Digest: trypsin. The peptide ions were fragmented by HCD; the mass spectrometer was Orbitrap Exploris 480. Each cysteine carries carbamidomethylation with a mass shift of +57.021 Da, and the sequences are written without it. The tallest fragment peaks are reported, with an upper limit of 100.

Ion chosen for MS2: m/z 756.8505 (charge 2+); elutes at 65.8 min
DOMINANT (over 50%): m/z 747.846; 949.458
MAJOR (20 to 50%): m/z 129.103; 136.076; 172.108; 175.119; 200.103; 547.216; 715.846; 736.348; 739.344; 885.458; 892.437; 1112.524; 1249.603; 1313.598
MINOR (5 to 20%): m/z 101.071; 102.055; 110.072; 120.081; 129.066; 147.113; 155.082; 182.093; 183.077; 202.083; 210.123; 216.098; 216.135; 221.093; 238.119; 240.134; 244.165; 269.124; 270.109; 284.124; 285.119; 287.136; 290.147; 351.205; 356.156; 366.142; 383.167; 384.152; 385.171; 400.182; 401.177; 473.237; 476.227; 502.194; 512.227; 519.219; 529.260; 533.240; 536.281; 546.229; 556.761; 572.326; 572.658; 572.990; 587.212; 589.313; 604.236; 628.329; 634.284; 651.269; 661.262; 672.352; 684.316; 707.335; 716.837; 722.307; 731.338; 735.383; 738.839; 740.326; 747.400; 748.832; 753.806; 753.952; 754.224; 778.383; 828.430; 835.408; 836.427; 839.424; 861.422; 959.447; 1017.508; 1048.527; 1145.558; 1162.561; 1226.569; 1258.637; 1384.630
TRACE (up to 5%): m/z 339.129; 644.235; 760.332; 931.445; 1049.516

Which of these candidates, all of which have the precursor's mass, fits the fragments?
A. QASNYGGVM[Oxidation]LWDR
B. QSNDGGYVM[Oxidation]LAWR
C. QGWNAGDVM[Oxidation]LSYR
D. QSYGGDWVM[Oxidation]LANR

Choose A, QASNYGGVM[Oxidation]LWDR.

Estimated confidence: 99%
Marked peaks:
  949.458 y8
  747.846 precursor-H2O^2+
  885.458 y8-CH4SO
  1313.598 y11
  200.103 b2
  175.119 y1
  1112.524 y9
  892.437 y7
  172.108 a2
  736.348 y5
  547.216 b5-NH3
  1249.603 y11-CH4SO
  136.076 imm(Y)
  101.071 a1
  384.152 b4-NH3
  476.227 y3
  290.147 y2
  589.313 y4
  202.083 SN internal
  1226.569 y10
  1048.527 y9-CH4SO
  182.093 b2-H2O
  835.408 y6
  287.136 b3
  1162.561 y10-CH4SO
  221.093 YG internal
  672.352 y5-CH4SO
  183.077 b2-NH3
  383.167 b4-H2O
  270.109 b3-NH3
  1384.630 y12
  269.124 b3-H2O
  661.262 b7-NH3
  546.229 b5-H2O
  401.177 b4
  556.761 y9^2+
  604.236 b6-NH3
  931.445 y8-H2O
  760.332 b8-NH3